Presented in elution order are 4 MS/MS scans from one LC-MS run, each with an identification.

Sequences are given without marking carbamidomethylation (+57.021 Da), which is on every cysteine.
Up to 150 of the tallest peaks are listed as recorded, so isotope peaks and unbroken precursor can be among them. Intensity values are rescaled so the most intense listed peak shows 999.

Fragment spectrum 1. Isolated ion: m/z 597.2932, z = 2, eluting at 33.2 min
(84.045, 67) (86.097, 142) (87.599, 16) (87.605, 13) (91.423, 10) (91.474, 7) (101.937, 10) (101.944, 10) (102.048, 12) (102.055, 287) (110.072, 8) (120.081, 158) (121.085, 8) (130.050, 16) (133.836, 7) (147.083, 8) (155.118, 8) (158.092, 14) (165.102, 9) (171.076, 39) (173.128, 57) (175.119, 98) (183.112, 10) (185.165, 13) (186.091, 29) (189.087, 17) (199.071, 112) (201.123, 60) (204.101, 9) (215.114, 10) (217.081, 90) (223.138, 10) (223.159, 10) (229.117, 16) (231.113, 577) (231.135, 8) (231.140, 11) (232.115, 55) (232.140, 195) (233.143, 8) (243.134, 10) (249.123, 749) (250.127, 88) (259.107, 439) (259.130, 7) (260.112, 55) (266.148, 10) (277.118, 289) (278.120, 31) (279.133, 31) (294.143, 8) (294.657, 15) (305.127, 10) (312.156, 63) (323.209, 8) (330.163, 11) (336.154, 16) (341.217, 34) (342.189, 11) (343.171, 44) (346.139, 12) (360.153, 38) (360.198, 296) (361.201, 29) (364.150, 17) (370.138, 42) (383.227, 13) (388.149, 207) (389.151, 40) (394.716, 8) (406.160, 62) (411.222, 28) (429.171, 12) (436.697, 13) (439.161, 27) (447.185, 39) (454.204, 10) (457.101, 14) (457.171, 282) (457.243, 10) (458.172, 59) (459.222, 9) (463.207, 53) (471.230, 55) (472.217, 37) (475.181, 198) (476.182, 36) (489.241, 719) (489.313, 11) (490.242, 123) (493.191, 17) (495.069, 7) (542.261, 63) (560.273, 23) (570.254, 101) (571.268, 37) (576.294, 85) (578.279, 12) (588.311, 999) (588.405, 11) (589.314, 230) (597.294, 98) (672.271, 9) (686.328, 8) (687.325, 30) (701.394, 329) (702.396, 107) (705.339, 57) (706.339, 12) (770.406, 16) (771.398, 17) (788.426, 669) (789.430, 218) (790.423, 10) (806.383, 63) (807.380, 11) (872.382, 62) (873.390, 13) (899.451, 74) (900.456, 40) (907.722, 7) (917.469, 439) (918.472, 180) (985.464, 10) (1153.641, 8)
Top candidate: EFESLVEQGR, 0.99
Modifications: none; Monoisotopic mass: 1192.5724 Da; Matched intensity: 79%; Observed mass: 1192.572 Da
What each peak is: 175.12 [y1] | 232.14 [y2] | 360.20 [y3] | 489.24 [y4] | 588.31 [y5] | 294.66 [y5++] | 701.39 [y6] | 788.43 [y7] | 394.72 [y7++] | 917.47 [y8] | 277.12 [b2] | 406.16 [b3] | 493.19 [b4] | 705.34 [b6] | 158.09 [y1-NH3] | 215.11 [y2-NH3] | 342.19 [y3-H2O] | 343.17 [y3-NH3] | 471.23 [y4-H2O] | 472.22 [y4-NH3] | 771.40 [y7-NH3] | 899.45 [y8-H2O] | 259.11 [b2-H2O] | 388.15 [b3-H2O] | 475.18 [b4-H2O] | 102.06 [a1] | 249.12 [a2] | 597.29 [parent++] | 173.13 [internal-SL-CO] | 183.11 [internal-SL-H2O] | 189.09 [internal-ES-CO] | 199.07 [internal-ES-H2O] | 201.12 [internal-SL] | 217.08 [internal-ES] | 229.12 [internal-VE] | 312.16 [internal-ESL-H2O] | 330.16 [internal-ESL] | 346.14 [internal-FES-H2O] | 364.15 [internal-FES] | 84.05 [Imm-E-H2O] | 86.10 [Imm-L/I] | 120.08 [Imm-F] | 121.09 [Imm-F 13C] | 233.14 [y2 13C] | 250.13 [a2 13C] | 260.11 [b2-H2O 13C] | 278.12 [b2 13C] | 361.20 [y3 13C] | 389.15 [b3-H2O 13C] | 476.18 [b4-H2O 13C] | 490.24 [y4 13C] | 589.31 [y5 13C] | 702.40 [y6 13C] | 706.34 [b6 13C] | 789.43 [y7 13C] | 900.46 [y8-H2O 13C] | 918.47 [y8 13C]

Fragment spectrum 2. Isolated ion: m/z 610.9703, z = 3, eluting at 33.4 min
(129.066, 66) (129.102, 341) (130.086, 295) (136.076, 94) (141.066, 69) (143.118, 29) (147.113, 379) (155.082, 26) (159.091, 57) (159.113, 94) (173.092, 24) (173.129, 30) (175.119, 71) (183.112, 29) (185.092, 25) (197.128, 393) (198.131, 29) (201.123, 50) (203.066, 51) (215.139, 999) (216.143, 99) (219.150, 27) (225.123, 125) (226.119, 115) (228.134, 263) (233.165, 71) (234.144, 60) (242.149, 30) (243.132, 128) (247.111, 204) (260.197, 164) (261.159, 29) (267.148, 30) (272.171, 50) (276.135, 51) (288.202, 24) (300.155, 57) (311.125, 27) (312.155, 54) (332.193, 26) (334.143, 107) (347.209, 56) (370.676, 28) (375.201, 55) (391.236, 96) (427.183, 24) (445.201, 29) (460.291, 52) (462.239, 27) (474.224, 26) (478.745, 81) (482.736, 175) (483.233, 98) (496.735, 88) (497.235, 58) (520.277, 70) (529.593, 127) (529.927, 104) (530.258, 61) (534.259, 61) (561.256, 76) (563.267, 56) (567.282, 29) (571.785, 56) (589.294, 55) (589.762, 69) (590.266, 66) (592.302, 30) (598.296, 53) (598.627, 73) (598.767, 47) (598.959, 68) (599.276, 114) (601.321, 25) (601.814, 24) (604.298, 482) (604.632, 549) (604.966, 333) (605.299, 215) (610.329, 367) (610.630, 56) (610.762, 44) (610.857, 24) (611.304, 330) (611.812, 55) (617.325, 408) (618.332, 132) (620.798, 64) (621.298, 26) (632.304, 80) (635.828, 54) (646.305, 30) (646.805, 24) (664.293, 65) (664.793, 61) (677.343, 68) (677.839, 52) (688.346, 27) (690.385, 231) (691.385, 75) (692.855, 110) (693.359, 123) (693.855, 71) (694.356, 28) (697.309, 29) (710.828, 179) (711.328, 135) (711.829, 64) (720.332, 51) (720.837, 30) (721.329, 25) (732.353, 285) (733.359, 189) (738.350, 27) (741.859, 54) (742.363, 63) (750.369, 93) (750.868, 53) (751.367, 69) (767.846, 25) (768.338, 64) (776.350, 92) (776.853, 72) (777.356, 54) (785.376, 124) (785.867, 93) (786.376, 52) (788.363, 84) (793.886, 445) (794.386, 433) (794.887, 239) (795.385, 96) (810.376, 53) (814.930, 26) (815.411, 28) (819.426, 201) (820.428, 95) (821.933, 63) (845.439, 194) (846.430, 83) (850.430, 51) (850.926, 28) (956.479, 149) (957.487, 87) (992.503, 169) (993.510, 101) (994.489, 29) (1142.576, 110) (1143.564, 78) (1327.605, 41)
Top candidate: ELSDNKWHEGIEMIK selected as M+2, 0.99
Modifications: none; Monoisotopic mass: 1827.8825 Da; Matched intensity: 58%; From protein: Ferritin (PSYICH_LOCUS2826, A0A9P0CJ53); Observed mass: 1829.889 Da (M+2 peak)
What each peak is: 147.11 [y1] | 260.20 [y2] | 391.24 [y3] | 520.28 [y4] | 690.39 [y6] | 819.43 [y7] | 956.48 [y8] | 478.75 [y8++] | 1142.58 [y9] | 571.79 [y9++] | 635.83 [y10++] | 692.86 [y11++] | 750.37 [y12++] | 793.89 [y13++] | 529.59 [y13+++] | 850.43 [y14++] | 567.28 [y14+++] | 243.13 [b2] | 445.20 [b4] | 598.77 [b10++] | 129.10 [y1-H2O] | 130.09 [y1-NH3] | 563.27 [y9-NH3++] | 741.86 [y12-NH3++] | 785.38 [y13-NH3++] | 225.12 [b2-H2O] | 312.16 [b3-H2O] | 427.18 [b4-H2O] | 496.74 [b8-H2O++] | 561.26 [b9-H2O++] | 589.76 [b10-H2O++] | 646.31 [b11-H2O++] | 710.83 [b12-H2O++] | 776.35 [b13-H2O++] | 215.14 [a2] | 604.30 [parent-H2O+++] | 173.13 [internal-LS-CO] | 183.11 [internal-LS-H2O] | 201.12 [internal-LS] | 203.07 [internal-SD] | 300.16 [internal-EGI] | 159.09 [Imm-W] | 216.14 [a2 13C] | 497.24 [b8-H2O++ 13C] | 529.93 [y13+++ 13C] | 530.26 [y13+++ 13C2] | 590.27 [b10-H2O++ 13C] | 604.63 [parent-H2O+++ 13C] | 604.97 [parent-H2O+++ 13C2] | 605.30 [parent-H2O+++ 13C3] | 646.81 [b11-H2O++ 13C] | 691.39 [y6 13C] | 693.36 [y11++ 13C] | 693.86 [y11++ 13C2] | 694.36 [y11++ 13C3] | 711.33 [b12-H2O++ 13C] | 711.83 [b12-H2O++ 13C2] | 742.36 [y12-NH3++ 13C] | 750.87 [y12++ 13C] | 751.37 [y12++ 13C2] | 776.85 [b13-H2O++ 13C] | 777.36 [b13-H2O++ 13C2] | 794.39 [y13++ 13C] | 794.89 [y13++ 13C2] | 795.39 [y13++ 13C3] | 820.43 [y7 13C] | 850.93 [y14++ 13C] | 957.49 [y8 13C]

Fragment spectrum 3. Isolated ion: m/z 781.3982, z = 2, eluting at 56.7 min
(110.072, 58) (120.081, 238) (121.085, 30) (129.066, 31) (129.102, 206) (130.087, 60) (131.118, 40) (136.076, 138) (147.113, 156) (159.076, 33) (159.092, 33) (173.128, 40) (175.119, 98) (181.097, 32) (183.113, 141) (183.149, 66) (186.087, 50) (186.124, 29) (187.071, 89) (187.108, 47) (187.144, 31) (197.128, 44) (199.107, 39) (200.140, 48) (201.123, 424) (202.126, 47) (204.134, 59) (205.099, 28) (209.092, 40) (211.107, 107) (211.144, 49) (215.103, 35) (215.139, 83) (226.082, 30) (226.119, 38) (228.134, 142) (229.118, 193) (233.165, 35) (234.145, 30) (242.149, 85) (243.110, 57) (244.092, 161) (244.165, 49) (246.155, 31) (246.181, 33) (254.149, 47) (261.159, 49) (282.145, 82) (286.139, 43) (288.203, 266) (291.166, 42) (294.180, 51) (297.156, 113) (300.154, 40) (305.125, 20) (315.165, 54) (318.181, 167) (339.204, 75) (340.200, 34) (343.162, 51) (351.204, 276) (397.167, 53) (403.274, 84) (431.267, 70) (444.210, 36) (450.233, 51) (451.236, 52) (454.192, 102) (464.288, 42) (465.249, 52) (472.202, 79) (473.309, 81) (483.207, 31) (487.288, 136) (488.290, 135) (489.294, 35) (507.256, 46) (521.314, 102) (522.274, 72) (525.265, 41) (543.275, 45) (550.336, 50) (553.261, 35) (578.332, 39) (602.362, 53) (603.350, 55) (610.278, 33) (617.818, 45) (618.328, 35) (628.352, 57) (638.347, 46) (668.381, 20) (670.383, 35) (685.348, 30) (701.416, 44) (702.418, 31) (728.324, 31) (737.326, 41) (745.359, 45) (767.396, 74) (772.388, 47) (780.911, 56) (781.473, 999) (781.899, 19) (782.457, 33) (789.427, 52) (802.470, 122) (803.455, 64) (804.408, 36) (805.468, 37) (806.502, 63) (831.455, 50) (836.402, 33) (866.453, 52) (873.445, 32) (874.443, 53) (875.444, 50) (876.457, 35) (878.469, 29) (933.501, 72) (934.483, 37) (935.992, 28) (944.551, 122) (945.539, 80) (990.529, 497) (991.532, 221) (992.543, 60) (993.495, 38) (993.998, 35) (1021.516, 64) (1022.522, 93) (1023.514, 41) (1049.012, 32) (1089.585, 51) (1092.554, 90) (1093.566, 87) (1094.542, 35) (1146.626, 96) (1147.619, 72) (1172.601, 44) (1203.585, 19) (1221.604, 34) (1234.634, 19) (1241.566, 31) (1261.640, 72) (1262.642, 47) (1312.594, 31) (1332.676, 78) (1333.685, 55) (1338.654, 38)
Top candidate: EVADGVGMTVENLVK selected as M+1, 0.99
Modifications: none; Monoisotopic mass: 1559.7865 Da; Matched intensity: 31%; From protein: DNA damage-binding protein 1 (PSYICH_LOCUS14499, A0A9P0GG15); Observed mass: 1560.782 Da (M+1 peak)
What each peak is: 147.11 [y1] | 246.18 [y2] | 473.31 [y4] | 701.42 [y6] | 802.47 [y7] | 933.50 [y8] | 990.53 [y9] | 1089.59 [y10] | 1146.63 [y11] | 1261.64 [y12] | 1332.68 [y13] | 229.12 [b2] | 300.15 [b3] | 472.20 [b5] | 129.10 [y1-H2O] | 130.09 [y1-NH3] | 211.11 [b2-H2O] | 282.15 [b3-H2O] | 397.17 [b4-H2O] | 454.19 [b5-H2O] | 553.26 [b6-H2O] | 610.28 [b7-H2O] | 201.12 [a2] | 444.21 [a5] | 772.39 [parent-NH3++] | 244.09 [internal-ADG] | 286.14 [internal-VAD] | 343.16 [internal-VEN] | 202.13 [a2 13C] | 702.42 [y6 13C] | 991.53 [y9 13C] | 992.54 [y9 13C2] | 1262.64 [y12 13C] | 1333.69 [y13 13C]

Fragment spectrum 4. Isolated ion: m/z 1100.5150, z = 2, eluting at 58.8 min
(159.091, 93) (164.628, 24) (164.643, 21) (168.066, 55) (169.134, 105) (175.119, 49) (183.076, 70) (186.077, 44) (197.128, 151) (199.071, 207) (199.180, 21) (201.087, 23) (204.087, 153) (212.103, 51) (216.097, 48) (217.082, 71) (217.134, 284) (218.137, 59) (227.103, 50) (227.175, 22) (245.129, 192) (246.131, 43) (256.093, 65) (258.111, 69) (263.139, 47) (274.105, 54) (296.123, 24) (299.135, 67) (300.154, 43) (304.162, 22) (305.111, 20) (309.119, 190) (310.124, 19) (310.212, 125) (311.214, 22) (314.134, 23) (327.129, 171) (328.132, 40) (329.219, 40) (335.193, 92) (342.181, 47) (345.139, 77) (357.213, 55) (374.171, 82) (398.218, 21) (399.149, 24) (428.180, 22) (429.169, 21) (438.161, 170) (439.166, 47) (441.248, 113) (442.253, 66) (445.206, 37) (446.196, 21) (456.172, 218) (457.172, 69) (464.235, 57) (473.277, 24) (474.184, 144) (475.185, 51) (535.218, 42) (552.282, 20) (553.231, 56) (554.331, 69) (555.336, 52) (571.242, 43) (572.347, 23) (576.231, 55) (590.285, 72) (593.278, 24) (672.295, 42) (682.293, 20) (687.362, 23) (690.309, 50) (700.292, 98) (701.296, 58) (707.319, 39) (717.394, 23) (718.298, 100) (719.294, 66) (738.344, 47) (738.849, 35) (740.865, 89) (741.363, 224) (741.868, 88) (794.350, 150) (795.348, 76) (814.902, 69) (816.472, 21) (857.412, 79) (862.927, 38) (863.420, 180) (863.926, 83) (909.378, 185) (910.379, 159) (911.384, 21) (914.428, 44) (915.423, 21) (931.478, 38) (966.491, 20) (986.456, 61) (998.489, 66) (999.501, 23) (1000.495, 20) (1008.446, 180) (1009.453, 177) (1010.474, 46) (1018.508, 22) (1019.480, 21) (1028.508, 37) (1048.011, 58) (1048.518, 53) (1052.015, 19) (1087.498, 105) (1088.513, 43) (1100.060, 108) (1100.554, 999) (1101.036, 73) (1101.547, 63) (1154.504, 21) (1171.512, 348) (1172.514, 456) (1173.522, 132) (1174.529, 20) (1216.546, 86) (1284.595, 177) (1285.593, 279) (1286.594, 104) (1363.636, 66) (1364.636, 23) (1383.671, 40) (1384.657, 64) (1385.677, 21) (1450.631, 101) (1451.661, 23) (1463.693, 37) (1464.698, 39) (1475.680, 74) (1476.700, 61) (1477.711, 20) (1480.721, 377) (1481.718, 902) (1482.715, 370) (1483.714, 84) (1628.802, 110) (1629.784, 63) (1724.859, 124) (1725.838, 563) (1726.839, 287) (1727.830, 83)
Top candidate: EAGSEPFPVIYVDSNEESTK selected as M+2, 0.99
Modifications: none; Monoisotopic mass: 2197.0063 Da; Matched intensity: 52%; From protein: Asparagine--tRNA ligase, cytoplasmic (PSYICH_LOCUS12245, A0A9P0D5D8); Observed mass: 2199.015 Da (M+2 peak)
What each peak is: 335.19 [y3] | 464.24 [y4] | 593.28 [y5] | 707.32 [y6] | 794.35 [y7] | 909.38 [y8] | 1008.45 [y9] | 1171.51 [y10] | 1284.60 [y11] | 1383.67 [y12] | 1480.72 [y13] | 740.87 [y13++] | 1724.86 [y15] | 862.93 [y15++] | 201.09 [b2] | 258.11 [b3] | 345.14 [b4] | 474.18 [b5] | 571.24 [b6] | 718.30 [b7] | 914.43 [b9] | 1463.69 [y13-NH3] | 183.08 [b2-H2O] | 327.13 [b4-H2O] | 456.17 [b5-H2O] | 553.23 [b6-H2O] | 700.29 [b7-H2O] | 690.31 [a7] | 216.10 [internal-AGS] | 256.09 [internal-GSE-H2O] | 274.11 [internal-GSE] | 296.12 [internal-SEP-H2O] | 310.21 [internal-PVI] | 314.13 [internal-SEP] | 342.18 [internal-PFP] | 374.17 [internal-EPF] | 441.25 [internal-PFPV] | 473.28 [internal-PVIY] | 554.33 [internal-PFPVI] | 572.35 [internal-PVIYV] | 717.39 [internal-PFPVIY] | 311.21 [internal-PVI 13C] | 328.13 [b4-H2O 13C] | 442.25 [internal-PFPV 13C] | 457.17 [b5-H2O 13C] | 475.19 [b5 13C] | 555.34 [internal-PFPVI 13C] | 701.30 [b7-H2O 13C] | 719.29 [b7 13C] | 741.36 [y13++ 13C] | 741.87 [y13++ 13C2] | 795.35 [y7 13C] | 910.38 [y8 13C] | 911.38 [y8 13C2] | 915.42 [b9 13C] | 1009.45 [y9 13C] | 1172.51 [y10 13C] | 1173.52 [y10 13C2] | 1174.53 [y10 13C3] | 1285.59 [y11 13C] | 1286.59 [y11 13C2] | 1464.70 [y13-NH3 13C] | 1481.72 [y13 13C] | 1482.72 [y13 13C2] | 1483.71 [y13 13C3]

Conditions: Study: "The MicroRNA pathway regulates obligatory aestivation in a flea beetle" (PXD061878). Organism(s): Psylliodes chrysocephalus. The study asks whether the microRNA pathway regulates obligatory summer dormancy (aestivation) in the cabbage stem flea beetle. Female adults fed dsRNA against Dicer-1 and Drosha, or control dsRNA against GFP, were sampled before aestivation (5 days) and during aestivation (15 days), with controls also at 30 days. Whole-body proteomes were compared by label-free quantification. Recorded for this sample: material: whole body, adult females (pool of 4). Proteins were subjected to digestion with trypsin. For these measurements the instrument was Q Exactive and fragmentation was done by HCD.